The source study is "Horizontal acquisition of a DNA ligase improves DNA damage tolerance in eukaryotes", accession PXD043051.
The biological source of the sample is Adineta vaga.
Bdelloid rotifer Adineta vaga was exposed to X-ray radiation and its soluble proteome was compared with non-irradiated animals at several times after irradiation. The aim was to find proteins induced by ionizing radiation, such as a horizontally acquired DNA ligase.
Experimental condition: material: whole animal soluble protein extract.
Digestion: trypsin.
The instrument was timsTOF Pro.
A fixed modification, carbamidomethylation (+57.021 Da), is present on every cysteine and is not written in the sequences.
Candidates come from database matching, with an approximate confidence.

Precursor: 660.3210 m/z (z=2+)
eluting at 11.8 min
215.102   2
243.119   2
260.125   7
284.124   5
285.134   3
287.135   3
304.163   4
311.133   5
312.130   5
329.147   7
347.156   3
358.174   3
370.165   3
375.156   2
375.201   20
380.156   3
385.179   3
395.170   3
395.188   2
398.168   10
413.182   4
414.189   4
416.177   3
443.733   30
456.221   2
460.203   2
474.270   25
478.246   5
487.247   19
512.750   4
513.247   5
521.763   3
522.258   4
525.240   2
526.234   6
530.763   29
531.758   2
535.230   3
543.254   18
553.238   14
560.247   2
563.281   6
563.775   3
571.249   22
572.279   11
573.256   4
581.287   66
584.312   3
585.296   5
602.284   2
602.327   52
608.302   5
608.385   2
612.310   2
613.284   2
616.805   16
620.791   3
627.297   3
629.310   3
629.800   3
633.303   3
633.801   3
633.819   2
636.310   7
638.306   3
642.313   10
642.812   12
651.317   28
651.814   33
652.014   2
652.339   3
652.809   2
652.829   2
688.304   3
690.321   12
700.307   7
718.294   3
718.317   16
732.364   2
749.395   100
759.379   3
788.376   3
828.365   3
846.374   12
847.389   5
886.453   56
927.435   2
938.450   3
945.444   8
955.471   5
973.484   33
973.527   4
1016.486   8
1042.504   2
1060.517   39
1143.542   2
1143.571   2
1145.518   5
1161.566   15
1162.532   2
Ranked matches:
1) SATSSHFQVAER: near certain
Mods: none
Molecular formula: C55H86N18O20
Theoretical neutral mass: 1318.6266 Da
Bond coverage: 11 of 11
Observed mass: 1318.627 Da
Marked peaks: b3 (260.13) | int. HF (285.13) | y2-NH3 (287.14) | y2 (304.16) | int. SSH (312.13) | b4-H2O (329.15) | b4 (347.16) | y3-NH3 (358.17) | y3 (375.20) | int. TSSH (413.18) | b5-H2O (416.18) | y7++ (443.73) | y4 (474.27) | y8-H2O++ (478.25) | y8++ (487.25) | y9-H2O++ (521.76) | y9++ (530.76) | a6 (543.25) | b6-H2O (553.24) | b6 (571.25) | y10-H2O++ (572.28) | y10++ (581.29) | y5-H2O (584.31) | y5-NH3 (585.30) | y5 (602.33) | y11++ (616.81) | precursor-H2O++ (651.32) | precursor-NH3++ (651.81) | a7 (690.32) | b7-H2O (700.31) | b7 (718.32) | y6-NH3 (732.36) | y6 (749.40) | b8-H2O (828.37) | b8 (846.37) | y7 (886.45) | b9-H2O (927.44) | b9 (945.44) | y8-H2O (955.47) | y8 (973.48) | b10 (1016.49) | y9-H2O (1042.50) | y9 (1060.52) | y10-H2O (1143.54) | b11 (1145.52) | y10 (1161.57)